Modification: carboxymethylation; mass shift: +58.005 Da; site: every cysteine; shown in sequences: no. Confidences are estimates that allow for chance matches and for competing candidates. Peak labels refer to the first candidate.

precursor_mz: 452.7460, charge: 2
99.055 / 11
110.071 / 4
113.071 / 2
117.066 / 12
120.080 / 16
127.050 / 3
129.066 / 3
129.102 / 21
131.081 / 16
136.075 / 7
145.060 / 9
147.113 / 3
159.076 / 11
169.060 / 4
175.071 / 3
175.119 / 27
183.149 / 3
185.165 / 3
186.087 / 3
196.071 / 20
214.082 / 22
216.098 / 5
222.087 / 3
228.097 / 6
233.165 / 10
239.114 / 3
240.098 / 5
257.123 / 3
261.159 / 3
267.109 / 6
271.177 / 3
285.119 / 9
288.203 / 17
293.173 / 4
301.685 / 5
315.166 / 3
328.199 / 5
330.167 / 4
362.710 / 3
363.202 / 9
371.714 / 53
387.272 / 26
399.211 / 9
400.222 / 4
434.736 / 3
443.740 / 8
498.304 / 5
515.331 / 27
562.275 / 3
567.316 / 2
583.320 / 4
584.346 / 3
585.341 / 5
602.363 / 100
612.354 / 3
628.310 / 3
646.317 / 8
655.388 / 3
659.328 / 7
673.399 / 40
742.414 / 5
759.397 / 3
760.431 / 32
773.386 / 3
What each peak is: [(175.119, "y1"), (288.203, "y2"), (387.272, "y3"), (515.331, "y4"), (602.363, "y5"), (301.685, "y5^2"), (673.399, "y6"), (760.431, "y7"), (145.060, "b2"), (271.177, "y2-NH3"), (498.304, "y4-NH3"), (584.346, "y5-H2O"), (585.341, "y5-NH3"), (293.173, "y5-NH3^2"), (655.388, "y6-H2O"), (328.199, "y6-H2O^2"), (742.414, "y7-H2O"), (371.714, "y7-H2O^2"), (127.050, "b2-H2O"), (214.082, "b3-H2O"), (285.119, "b4-H2O"), (117.066, "a2"), (443.740, "p-H2O^2"), (131.081, "internal-SA-CO"), (159.076, "internal-SA"), (175.071, "internal-SS"), (216.098, "internal-SQ"), (315.166, "internal-SQV")]
Best candidate: GSSASQVLR (prob. 99%)
Modifications: none; Mass error: +0.1 ppm; Bond coverage: 7 of 8; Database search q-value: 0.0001; Precursor neutral mass: 903.477 Da; Order not shown by the fragments: G1-S2

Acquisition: Sample from Sus scrofa. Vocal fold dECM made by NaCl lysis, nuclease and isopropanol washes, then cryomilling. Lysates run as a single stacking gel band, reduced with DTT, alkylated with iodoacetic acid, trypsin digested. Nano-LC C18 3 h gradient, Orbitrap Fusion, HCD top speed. Protease for the digest: trypsin. The instrument was Orbitrap Fusion.